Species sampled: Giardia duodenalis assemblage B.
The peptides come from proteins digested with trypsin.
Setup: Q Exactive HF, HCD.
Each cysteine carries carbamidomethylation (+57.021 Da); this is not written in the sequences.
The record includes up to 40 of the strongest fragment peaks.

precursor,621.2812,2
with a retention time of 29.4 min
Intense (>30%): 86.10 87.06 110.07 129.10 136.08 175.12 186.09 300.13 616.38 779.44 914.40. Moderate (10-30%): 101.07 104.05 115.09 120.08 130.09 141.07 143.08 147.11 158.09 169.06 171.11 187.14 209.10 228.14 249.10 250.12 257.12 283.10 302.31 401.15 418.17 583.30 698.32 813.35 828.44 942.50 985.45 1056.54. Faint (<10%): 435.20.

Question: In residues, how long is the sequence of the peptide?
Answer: 11 amino acid residues.

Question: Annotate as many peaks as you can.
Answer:
| m/z | ion |
|---|---|
| 175.12 | y1 |
| 914.40 | y7 |
| 87.06 | imm N |
| 257.12 | b3 |
| 583.30 | y4 |
| 813.35 | y6 |
| 115.09 | a2 |
| 698.32 | y5 |
| 158.09 | y1-NH3 |
| 120.08 | imm F |
| 143.08 | b2 |

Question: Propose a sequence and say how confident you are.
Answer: AANATDDFFNR
Confidence in the match: 99%
Alternative assignments: none found
Likely also present: ANNYYGGTILR (2+), giving b2 186.09, b3 300.13, y6 616.38, y7 779.44, y8 942.50, y9 1056.54